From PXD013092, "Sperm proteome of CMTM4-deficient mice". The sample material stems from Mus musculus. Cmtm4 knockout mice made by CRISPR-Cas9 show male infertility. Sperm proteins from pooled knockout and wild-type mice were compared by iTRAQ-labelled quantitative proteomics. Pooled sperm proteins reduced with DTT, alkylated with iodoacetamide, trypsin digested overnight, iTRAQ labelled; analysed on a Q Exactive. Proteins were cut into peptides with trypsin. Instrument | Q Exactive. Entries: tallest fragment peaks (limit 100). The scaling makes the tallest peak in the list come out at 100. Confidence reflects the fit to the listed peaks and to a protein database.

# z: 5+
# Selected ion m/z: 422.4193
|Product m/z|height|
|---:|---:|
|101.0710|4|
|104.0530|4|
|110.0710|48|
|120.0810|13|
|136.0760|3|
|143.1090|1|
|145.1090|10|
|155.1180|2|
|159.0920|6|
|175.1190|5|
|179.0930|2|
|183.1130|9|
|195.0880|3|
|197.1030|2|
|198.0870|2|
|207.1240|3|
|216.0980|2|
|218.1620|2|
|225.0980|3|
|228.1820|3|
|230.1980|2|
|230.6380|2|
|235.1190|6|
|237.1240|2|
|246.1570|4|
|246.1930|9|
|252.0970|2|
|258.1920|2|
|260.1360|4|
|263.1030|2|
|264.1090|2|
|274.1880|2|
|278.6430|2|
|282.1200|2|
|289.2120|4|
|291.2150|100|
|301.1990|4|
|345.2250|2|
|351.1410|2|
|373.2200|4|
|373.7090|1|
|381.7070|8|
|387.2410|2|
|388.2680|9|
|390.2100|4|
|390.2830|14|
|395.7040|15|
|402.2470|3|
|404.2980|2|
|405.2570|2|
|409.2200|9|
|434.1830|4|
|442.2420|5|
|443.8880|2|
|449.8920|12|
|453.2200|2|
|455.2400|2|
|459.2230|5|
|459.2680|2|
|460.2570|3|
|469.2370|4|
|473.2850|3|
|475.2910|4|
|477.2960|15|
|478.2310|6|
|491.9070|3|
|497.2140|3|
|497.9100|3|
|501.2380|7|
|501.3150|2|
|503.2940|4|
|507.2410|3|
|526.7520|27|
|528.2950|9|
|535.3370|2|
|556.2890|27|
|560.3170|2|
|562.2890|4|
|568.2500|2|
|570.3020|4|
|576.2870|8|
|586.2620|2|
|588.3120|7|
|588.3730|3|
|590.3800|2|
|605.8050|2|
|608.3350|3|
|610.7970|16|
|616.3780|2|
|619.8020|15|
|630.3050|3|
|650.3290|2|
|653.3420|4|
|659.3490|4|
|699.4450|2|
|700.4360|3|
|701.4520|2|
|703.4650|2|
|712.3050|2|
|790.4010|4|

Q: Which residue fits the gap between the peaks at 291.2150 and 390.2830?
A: It works out to 99.0680, which fits valine (V) (residue mass 99.0684).

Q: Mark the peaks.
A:
291.2150: y(1) +K[iTRAQ4plex]
390.2830: y(2) +V
246.1570: b(1) +[iTRAQ4plex]-T
409.2200: b(2) +Y
556.2890: b(3) +F
653.3420: b(4) +P
790.4010: b(5) +H
395.7040: b(5)^2
469.2370: b(6)^2 +F
526.7520: b(7)^2 +D
576.2870: b(8)^2 +V
619.8020: b(9)^2 +S
459.2230: b(10)^3 +H
478.2310: b(11)^3 +G
507.2410: b(12)^3 +S
274.1880: y(1)-NH3
501.3150: y(3)-NH3
610.7970: b(9)-H2O^2
218.1620: a(1)
528.2950: a(3)
195.0880: internal-HG
197.1030: internal-SH-CO
198.0870: internal-GSA-H2O
207.1240: internal-PH-CO
216.0980: internal-GSA
225.0980: internal-SH
235.1190: internal-PH
263.1030: internal-FD
264.1090: internal-SHG-H2O
282.1200: internal-SHG
497.2140: internal-PHFD
101.0710: imm Q
110.0710: imm H
120.0810: imm F
136.0760: imm Y
145.1090: tag ion

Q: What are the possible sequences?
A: [iTRAQ4plex]-TYFPHFDVSHGSAQVK[iTRAQ4plex] (99%)

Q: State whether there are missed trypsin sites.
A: No site was missed.

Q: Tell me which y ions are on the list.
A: y1 and y2.